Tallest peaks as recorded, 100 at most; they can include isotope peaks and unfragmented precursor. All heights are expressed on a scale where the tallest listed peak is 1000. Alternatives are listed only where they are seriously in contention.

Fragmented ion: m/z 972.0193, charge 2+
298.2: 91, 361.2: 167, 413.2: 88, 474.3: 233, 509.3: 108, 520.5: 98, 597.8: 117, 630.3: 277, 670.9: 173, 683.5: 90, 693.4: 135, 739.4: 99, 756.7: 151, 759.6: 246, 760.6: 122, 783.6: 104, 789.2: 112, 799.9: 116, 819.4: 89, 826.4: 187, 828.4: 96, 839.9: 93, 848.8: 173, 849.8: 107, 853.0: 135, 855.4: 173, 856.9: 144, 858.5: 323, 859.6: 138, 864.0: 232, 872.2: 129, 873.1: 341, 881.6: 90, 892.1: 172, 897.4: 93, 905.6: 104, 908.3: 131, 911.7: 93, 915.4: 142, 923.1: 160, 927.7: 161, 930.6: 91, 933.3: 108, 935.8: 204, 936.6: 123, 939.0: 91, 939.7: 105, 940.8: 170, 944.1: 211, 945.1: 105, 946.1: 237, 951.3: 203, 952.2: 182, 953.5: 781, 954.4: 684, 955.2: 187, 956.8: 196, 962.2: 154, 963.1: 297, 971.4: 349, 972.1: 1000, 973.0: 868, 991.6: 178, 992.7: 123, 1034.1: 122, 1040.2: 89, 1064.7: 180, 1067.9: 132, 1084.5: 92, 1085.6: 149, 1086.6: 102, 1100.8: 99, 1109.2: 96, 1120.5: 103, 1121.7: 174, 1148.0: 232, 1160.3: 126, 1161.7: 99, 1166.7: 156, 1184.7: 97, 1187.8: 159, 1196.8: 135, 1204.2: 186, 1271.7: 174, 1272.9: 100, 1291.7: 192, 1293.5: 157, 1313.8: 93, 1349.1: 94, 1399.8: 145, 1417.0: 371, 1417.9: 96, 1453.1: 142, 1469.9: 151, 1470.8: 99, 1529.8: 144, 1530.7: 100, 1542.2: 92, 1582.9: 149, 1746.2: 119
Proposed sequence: VVGGTIDNSELVEGVIVDK
How sure: confident, 99%
Mods: none; Molecular formula: C84H143N21O31; Protein: Thermosome subunit 1 (cct1, O30561); Position in protein: 203-221; Protein's organism: Haloferax volcanii; Neutral mass: 1942.024 Da; Residues the ladder does not order: G3-T5, D7-N8, E10-L11, G14-V15, V17-K19
Explained peaks:
361.2 → y3
474.3 → y4
630.3 → y6
759.6 → y7
858.5 → y8
1100.8 → y10
1187.8 → y11
1417.0 → y13
1529.8 → y14
873.1 → y17^2
1085.6 → b11
1184.7 → b12
1313.8 → b13
1469.9 → b15
1582.9 → b16
509.3 → b6-18
739.4 → b8-17
826.4 → b9-17
1166.7 → b12-18
963.1 → prec-18^2
760.6 → y7 iso1
859.6 → y8 iso1
1086.6 → b11 iso1
1417.9 → y13 iso1
1470.8 → b15 iso1
1530.7 → y14 iso1

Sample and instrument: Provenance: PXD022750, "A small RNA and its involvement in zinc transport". Sample origin: Haloferax volcanii. Conditions of this sample: strain: H66; genotype: wild type; material: cells; extract: cytosolic fraction; medium: Hv-Ca medium with uracil; time: exponential phase (OD650 0.6-0.74). Peptides were produced with trypsin as the protease. The peptide ions were fragmented by CID; the mass spectrometer was LTQ Orbitrap Velos. Fragment tolerance: 0.5 m/z.